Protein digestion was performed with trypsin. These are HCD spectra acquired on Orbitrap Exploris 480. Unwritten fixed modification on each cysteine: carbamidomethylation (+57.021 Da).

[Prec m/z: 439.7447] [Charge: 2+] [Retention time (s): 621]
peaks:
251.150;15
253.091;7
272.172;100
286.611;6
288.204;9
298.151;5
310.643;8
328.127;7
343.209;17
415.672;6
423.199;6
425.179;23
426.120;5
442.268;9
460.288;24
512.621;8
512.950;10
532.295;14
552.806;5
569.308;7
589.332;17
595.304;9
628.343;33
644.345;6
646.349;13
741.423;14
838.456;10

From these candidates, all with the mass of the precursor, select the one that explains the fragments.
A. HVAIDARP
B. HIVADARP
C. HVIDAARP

Answer: B (HIVADARP). b and y ions that find a matching peak: 3 for A, 5 for B and 3 for C.

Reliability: strong, 95%
Peak identities: y2 +RP (272.172), y3 +A (343.209), y6 +VAD (628.343), y7 +I (741.423), b2 +HI (251.150)